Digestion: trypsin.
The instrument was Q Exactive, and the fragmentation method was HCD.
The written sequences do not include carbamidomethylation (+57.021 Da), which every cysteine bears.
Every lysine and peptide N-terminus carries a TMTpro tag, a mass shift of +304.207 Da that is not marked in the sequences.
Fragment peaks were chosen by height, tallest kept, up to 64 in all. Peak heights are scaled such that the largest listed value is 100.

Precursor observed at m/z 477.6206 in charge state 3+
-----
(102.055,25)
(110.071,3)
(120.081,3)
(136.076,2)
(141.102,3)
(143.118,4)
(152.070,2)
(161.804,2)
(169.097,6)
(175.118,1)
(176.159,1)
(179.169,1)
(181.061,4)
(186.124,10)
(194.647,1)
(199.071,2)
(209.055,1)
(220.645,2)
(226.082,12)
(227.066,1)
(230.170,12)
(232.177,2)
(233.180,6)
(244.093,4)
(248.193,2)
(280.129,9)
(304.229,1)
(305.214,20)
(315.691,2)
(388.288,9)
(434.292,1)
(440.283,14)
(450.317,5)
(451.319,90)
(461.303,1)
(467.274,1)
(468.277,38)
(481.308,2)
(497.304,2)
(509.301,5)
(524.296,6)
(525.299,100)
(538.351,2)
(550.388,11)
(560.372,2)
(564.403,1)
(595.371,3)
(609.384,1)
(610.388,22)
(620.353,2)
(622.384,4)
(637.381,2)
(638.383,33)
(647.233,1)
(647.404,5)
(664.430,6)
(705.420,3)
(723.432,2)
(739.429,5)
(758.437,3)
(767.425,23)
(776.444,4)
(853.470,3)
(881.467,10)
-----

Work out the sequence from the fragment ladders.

A precursor at m/z 477.6206 with charge 3+ means a neutral mass of 1429.840 Da.

y series read C-terminus first; origin at water plus a proton (19.018):
y1 451.319: +432.301 = K(+304.21)
y2 550.388: +99.069 = V
y3 664.430: +114.042 = N
From the last y ion to the intact peptide (MH+): 766.42 = a stretch that the mass alone does not identify

b series read N-terminus first; origin at a proton (1.007):
b1 468.277: +467.270 = Y with the terminal +304.21
b2 525.299: +57.022 = G
b3 638.383: +113.084 = L/I
b4 767.425: +129.042 = E
b5 881.467: +114.042 = N
MH+ less water exceeds the last b ion by 531.37, corresponding to a gap that fits K(+304.21) + V (order open)

Result: YGIENVK, 1429.843 Da (calculated). These steps cannot tell L from I.

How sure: near certain, 99%
Identified fragments:
| m/z | ion |
|---|---|
| 525.299 | b2 |
| 451.319 | y1 |
| 468.277 | b1 |
| 638.383 | b3 |
| 102.055 | immonium E |
| 767.425 | b4 |
| 610.388 | a3 |
| 305.214 | whole tag |
| 440.283 | a1 |
| 226.082 | internal EN-18 |
| 550.388 | y2 |
| 881.467 | b5 |
| 664.430 | y3 |
| 647.404 | y3-17 |
| 739.429 | a4 |
| 776.444 | y4-17 |
| 244.093 | internal EN |
| 853.470 | a5 |
| 497.304 | a2 |
| 136.076 | immonium Y |
| 434.292 | y1-17 |